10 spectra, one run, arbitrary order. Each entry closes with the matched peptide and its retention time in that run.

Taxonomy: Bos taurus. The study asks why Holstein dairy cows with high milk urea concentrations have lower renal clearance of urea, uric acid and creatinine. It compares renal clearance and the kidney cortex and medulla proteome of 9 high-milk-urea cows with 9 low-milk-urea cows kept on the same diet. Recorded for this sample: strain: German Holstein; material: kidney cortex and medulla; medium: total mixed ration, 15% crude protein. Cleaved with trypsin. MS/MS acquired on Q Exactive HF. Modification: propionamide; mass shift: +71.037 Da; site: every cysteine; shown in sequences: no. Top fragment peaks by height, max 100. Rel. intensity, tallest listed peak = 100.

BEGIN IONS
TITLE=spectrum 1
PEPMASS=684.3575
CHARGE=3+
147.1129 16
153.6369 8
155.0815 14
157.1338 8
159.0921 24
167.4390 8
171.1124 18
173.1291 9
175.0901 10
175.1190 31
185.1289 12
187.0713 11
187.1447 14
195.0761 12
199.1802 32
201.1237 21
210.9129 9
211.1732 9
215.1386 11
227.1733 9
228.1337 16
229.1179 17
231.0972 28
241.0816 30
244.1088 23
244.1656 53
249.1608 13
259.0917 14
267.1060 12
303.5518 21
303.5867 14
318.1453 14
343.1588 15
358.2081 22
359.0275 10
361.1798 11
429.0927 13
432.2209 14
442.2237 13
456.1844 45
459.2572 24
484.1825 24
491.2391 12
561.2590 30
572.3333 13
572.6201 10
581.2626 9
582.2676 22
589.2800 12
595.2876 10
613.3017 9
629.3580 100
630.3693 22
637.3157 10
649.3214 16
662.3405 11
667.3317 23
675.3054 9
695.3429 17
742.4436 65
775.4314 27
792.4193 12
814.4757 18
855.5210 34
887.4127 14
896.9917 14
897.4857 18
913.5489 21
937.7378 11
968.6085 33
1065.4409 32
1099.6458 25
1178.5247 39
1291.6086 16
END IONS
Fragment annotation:
147.1129  y1 +K
244.1656  y2 +P
358.2081  y3 +N
459.2572  y4 +T
572.3333  y5 +I
629.3580  y6 +G
742.4436  y7 +L
855.5210  y8 +I
968.6085  y9 +L
1099.6458  y10 +M
775.4314  y14++
896.9917  y16++ +GW
259.0917  b2 +EE
442.2237  y4-NH3
241.0816  b2-H2O
484.1825  b4-H2O
1065.4409  b9-H2O
1178.5247  b10-H2O
1291.6086  b11-H2O
231.0972  a2
157.1338  int(LA-CO)
171.1124  int(LG)
185.1289  int(LA)
187.0713  int(EG)
187.1447  int(IT-CO)
199.1802  int(LI-CO)
215.1386  int(IT)
227.1733  int(LI)
244.1088  int(GW)
267.1060  int(EH)
159.0921  imm. W
897.4857  y16++ isotope
Likeliest peptide: EEGWLAEHMLILGITNPK
Match confidence: 0.99
Elution time: 81.8 minutes

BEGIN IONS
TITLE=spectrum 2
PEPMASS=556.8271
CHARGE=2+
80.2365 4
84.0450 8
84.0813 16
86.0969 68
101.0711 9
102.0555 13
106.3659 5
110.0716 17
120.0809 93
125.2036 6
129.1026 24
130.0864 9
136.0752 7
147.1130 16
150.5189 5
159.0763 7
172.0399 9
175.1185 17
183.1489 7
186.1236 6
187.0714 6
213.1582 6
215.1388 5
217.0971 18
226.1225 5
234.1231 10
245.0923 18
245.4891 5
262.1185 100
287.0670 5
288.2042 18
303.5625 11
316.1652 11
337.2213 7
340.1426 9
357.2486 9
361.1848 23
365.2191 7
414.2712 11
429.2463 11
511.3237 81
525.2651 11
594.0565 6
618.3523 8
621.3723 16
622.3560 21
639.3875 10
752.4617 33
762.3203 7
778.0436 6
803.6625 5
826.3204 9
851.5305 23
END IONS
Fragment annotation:
147.1130  y1 +K
357.2486  y3 +PI
414.2712  y4 +G
511.3237  y5 +P
639.3875  y6 +Q
752.4617  y7 +I
851.5305  y8 +V
262.1185  b2 +FN
361.1848  b3 +V
129.1026  y1-H2O
130.0864  y1-NH3
622.3560  y6-NH3
245.0923  b2-NH3
234.1231  a2
213.1582  int(VI)
365.2191  int(PGPI)
84.0450  imm. Q-NH3
84.0813  imm. K-NH3
86.0969  imm. L/I
101.0711  imm. Q
120.0809  imm. F
Likeliest peptide: FNVIQPGPIK
Match confidence: 0.99
Elution time: 47.6 minutes

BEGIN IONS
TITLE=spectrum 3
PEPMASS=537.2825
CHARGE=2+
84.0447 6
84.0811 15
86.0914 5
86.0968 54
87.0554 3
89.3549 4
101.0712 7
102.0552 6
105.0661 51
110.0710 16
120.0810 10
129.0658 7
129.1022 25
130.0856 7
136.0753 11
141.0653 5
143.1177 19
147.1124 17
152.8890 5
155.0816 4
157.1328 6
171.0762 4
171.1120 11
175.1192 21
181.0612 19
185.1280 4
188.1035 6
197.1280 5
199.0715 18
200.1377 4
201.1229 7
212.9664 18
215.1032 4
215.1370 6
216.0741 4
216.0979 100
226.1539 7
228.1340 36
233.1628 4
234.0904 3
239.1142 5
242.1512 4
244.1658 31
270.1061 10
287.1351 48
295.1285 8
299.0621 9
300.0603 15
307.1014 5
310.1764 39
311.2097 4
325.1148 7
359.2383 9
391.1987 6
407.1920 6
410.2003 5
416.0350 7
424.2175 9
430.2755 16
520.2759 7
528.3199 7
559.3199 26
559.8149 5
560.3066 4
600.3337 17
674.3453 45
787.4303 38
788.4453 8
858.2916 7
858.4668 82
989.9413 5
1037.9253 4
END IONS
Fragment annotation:
175.1192  y1 +R
359.2383  y3 +AI
430.2755  y4 +A
559.3199  y5 +E
674.3453  y6 +D
787.4303  y7 +L
858.4668  y8 +A
216.0979  b2 +SQ
287.1351  b3 +A
199.0715  b2-NH3
270.1061  b3-NH3
188.1035  a2
157.1328  int(AL-CO)
185.1280  int(AL)
84.0447  imm. E-H2O
86.0968  imm. L/I
101.0712  imm. Q
102.0552  imm. E
Likeliest peptide: SQALDEAAIR
Match confidence: 0.99
Elution time: 31.5 minutes

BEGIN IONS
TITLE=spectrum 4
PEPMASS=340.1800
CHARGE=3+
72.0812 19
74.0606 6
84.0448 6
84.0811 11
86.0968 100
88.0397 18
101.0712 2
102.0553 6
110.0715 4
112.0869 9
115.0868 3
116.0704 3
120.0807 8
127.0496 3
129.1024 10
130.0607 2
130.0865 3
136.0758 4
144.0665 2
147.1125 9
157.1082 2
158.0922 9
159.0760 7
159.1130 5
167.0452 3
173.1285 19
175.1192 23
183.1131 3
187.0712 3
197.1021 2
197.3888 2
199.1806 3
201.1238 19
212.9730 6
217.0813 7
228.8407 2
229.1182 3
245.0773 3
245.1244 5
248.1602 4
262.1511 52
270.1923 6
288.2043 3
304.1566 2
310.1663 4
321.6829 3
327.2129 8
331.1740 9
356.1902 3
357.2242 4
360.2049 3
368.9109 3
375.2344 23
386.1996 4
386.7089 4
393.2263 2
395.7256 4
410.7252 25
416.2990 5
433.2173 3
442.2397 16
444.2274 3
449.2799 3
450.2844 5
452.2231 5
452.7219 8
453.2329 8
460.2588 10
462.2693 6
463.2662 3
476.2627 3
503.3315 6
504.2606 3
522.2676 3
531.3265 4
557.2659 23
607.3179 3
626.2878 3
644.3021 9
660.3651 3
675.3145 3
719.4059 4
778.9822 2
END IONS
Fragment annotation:
175.1192  y1 +R
262.1511  y2 +S
375.2344  y3 +L
462.2693  y4 +S
270.1923  b2 +RL
327.2129  b3 +G
442.2397  b4 +D
557.2659  b5 +D
644.3021  b6 +S
157.1082  y1-H2O
158.0922  y1-NH3
245.1244  y2-NH3
357.2242  y3-H2O
626.2878  b6-H2O
173.1285  int(SL-CO)
183.1131  int(SL-H2O)
201.1238  int(SL)
86.0968  imm. L/I
88.0397  imm. D
112.0869  imm. R-NH3
Likeliest peptide: RLGDDSLSR
Match confidence: 0.99
Elution time: 20.1 minutes

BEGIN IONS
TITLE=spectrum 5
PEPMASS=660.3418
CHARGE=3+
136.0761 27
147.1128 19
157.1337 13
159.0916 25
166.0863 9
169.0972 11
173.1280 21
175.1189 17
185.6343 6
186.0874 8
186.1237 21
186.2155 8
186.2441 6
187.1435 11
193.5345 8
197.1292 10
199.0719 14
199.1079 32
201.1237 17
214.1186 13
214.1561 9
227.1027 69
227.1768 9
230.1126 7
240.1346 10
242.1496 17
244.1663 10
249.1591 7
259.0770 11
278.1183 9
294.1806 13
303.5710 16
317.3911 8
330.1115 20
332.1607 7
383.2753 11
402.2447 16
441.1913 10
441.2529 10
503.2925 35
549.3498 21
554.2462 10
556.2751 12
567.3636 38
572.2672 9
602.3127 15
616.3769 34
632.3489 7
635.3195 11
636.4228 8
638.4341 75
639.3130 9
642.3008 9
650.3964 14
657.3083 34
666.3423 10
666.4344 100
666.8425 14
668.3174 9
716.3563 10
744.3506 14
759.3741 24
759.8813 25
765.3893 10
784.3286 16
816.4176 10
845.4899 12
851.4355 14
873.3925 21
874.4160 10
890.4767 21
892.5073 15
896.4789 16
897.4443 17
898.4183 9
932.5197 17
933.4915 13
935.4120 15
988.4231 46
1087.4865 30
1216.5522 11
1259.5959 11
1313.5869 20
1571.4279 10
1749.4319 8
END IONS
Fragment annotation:
147.1128  y1 +K
294.1806  y2 +F
441.2529  y3 +F
556.2751  y4 +D
744.3506  y6 +ST
873.3925  y7 +E
988.4231  y8 +D
1087.4865  y9 +V
1216.5522  y10 +E
1313.5869  y11 +P
657.3083  y11++
383.2753  b3 +RIL
567.3636  b5 +PS
666.4344  b6 +V
892.5073  b8 +PE
639.3130  y5-H2O
549.3498  b5-H2O
638.4341  a6
Likeliest peptide: RILPSVPEVDESTDFFK
Match confidence: 0.99
Elution time: 70.8 minutes

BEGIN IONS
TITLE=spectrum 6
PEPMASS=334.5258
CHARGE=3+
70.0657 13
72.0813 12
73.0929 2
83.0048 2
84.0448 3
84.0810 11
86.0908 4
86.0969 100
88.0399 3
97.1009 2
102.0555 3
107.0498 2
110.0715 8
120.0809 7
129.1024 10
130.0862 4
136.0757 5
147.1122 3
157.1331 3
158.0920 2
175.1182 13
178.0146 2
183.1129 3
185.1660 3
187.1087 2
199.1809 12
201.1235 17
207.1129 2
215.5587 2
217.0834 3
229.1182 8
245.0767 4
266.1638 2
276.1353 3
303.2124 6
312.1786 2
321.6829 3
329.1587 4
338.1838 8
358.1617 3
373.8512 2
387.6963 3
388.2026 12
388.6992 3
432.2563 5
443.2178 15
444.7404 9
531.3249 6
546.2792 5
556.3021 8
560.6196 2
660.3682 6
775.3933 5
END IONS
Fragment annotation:
175.1182  y1 +R
303.2124  y2 +K
432.2563  y3 +E
531.3249  y4 +V
266.1638  y4++
660.3682  y5 +E
775.3933  y6 +D
388.2026  y6++
444.7404  y7++ +L
158.0920  y1-NH3
321.6829  y5-H2O++
199.1809  a2
201.1235  int(LD-CO)
217.0834  int(DE-CO)
229.1182  int(LD)
245.0767  int(DE)
358.1617  int(LDE)
72.0813  imm. V
84.0448  imm. E-H2O
84.0810  imm. K-NH3
86.0969  imm. L/I
88.0399  imm. D
102.0555  imm. E
Likeliest peptide: ILDEVEKR
Match confidence: 0.99
Elution time: 26.4 minutes

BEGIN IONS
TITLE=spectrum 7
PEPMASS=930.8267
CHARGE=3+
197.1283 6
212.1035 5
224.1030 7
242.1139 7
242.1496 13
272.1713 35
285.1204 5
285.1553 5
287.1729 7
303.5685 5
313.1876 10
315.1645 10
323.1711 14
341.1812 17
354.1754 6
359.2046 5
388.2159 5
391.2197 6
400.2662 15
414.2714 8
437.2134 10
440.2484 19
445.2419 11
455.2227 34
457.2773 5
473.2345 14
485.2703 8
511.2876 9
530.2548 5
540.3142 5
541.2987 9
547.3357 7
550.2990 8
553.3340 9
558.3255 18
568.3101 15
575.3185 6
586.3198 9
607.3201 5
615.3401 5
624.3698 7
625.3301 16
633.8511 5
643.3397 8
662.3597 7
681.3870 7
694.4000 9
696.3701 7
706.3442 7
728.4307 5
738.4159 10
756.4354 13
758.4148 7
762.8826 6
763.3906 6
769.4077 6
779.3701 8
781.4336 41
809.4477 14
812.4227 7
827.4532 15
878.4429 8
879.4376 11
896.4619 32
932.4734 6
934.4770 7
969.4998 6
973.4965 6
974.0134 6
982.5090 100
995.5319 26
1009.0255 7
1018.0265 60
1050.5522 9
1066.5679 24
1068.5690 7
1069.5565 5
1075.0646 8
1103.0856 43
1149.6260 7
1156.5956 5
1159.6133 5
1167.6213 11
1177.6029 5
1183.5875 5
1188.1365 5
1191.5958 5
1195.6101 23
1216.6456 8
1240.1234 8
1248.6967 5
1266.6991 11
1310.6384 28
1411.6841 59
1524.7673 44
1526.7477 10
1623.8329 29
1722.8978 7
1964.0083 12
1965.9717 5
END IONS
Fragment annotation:
272.1713  y2 +PR
400.2662  y3 +K
547.3357  y4 +F
694.4000  y5 +F
781.4336  y6 +S
391.2197  y6++
896.4619  y7 +D
995.5319  y8 +V
1066.5679  y9 +A
1195.6101  y10 +E
1310.6384  y11 +D
1411.6841  y12 +T
706.3442  y12++
1524.7673  y13 +I
762.8826  y13++
1623.8329  y14 +V
812.4227  y14++
1722.8978  y15 +V
1964.0083  y18 +PGS
982.5090  y18++
1018.0265  y19++ +A
1103.0856  y21++ +GI
1159.6133  y22++ +I
1188.1365  y23++ +G
1216.6456  y24++ +G
473.2345  b6
586.3198  b7 +I
643.3397  b8 +G
827.4532  b10 +IA
1068.5690  b13 +PGS
1266.6991  b15 +VV
878.4429  y7-H2O
879.4376  y7-NH3
1177.6029  y10-H2O
973.4965  y18-H2O++
1009.0255  y19-H2O++
341.1812  b4-H2O
455.2227  b6-H2O
568.3101  b7-H2O
625.3301  b8-H2O
738.4159  b9-H2O
809.4477  b10-H2O
1050.5522  b13-H2O
1149.6260  b14-H2O
1248.6967  b15-H2O
445.2419  a6
558.3255  a7
224.1030  int(PGS-H2O)
242.1139  int(PGS)
242.1496  int(GIA)
285.1553  int(GGIG)
315.1645  int(SGGI)
440.2484  int(PGSVV)
553.3340  int(PGSVVI)
763.3906  y13++ isotope
Likeliest peptide: IGTSGGIGIAPGSVVITDEAVDSFFKPR
Match confidence: 0.99
Elution time: 81.5 minutes

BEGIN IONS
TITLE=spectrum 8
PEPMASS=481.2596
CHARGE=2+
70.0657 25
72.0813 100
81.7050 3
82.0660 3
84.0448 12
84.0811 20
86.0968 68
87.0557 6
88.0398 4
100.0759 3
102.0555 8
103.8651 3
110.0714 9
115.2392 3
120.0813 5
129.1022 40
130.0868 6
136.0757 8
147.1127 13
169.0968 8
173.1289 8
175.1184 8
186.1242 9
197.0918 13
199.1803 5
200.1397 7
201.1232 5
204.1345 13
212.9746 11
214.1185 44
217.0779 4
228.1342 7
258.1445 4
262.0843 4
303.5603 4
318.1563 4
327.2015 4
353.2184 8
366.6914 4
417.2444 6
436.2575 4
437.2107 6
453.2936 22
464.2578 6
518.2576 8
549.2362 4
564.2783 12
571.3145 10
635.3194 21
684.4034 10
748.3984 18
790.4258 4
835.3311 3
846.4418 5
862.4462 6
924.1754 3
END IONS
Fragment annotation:
147.1127  y1 +K
204.1345  y2 +G
417.2444  y4 +NV
564.2783  y5 +M(+15.99)
635.3194  y6 +A
318.1563  y6++
748.3984  y7 +L
862.4462  y8 +N
214.1185  b2 +VN
327.2015  b3 +L
129.1022  y1-H2O
130.0868  y1-NH3
571.3145  y6-CH4SO
684.4034  y7-CH4SO
197.0918  b2-NH3
186.1242  a2
200.1397  int(NL-CO)
228.1342  int(NL)
262.0843  int(M(+15.99)N)
72.0813  imm. V
84.0811  imm. K-NH3
86.0968  imm. L/I
87.0557  imm. N
Likeliest peptide: VNLAM(+15.99)NVGK
Match confidence: 0.99
Elution time: 24.5 minutes

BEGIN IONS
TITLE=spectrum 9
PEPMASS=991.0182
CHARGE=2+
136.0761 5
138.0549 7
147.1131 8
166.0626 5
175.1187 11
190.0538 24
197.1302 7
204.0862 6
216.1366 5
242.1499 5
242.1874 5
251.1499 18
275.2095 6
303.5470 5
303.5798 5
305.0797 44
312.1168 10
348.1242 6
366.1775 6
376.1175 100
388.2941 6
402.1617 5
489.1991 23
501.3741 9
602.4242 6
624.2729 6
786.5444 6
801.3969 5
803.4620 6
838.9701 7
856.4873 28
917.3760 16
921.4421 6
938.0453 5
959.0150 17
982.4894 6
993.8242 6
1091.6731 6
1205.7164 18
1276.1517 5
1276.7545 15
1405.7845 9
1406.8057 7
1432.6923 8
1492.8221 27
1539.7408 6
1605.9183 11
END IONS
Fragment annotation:
147.1131  y1 +K
275.2095  y2 +K
388.2941  y3 +L
501.3741  y4 +L
602.4242  y5 +T
786.5444  y7 +AL
1091.6731  y10 +GTF
1205.7164  y11 +N
1276.7545  y12 +A
1405.7845  y13 +E
1492.8221  y14 +S
1605.9183  y15 +L
803.4620  y15++
838.9701  y16++ +A
190.0538  b1 +(+42.01)-M(+15.99)
305.0797  b2 +D
376.1175  b3 +A
489.1991  b4 +L
312.1168  b3-CH4SO
348.1242  a3
959.0150  prec-CH4SO++
982.4894  prec-NH3++
242.1874  int(LK)
402.1617  int(SEAN)
Likeliest peptide: (+42.01)-M(+15.99)DALSEANGTFALTLLKK
Match confidence: 0.99
Elution time: 79.0 minutes

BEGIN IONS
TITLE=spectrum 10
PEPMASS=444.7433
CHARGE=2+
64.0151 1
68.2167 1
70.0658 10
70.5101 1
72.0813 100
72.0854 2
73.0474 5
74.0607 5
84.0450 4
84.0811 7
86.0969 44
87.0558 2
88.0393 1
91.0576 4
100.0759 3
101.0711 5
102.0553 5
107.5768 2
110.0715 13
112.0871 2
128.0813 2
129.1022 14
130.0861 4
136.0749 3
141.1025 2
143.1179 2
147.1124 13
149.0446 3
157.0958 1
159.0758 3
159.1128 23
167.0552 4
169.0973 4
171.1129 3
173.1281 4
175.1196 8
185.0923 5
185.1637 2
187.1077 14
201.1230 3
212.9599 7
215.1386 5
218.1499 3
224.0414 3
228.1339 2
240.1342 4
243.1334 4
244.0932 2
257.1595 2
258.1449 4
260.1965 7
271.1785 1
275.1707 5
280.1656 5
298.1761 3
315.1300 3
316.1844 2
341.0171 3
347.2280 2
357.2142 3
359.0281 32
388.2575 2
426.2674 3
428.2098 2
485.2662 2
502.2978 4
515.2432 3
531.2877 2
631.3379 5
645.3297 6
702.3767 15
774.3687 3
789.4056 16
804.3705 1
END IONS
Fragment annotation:
175.1196  y1 +R
631.3379  y5
702.3767  y6 +A
789.4056  y7 +S
187.1077  b2 +VS
258.1449  b3 +A
357.2142  b4 +V
257.1595  y2-NH3
515.2432  y4-NH3
169.0973  b2-H2O
240.1342  b3-H2O
159.1128  a2
143.1179  int(AV-CO)
159.0758  int(SA)
171.1129  int(AV)
72.0813  imm. V
84.0450  imm. E-H2O
102.0553  imm. E
112.0871  imm. R-NH3
Likeliest peptide: VSAVEEVR
Match confidence: 0.85
Could also be: VSAEIQNK - 0.05
Different peptides fit this precursor.
Elution time: 16.0 minutes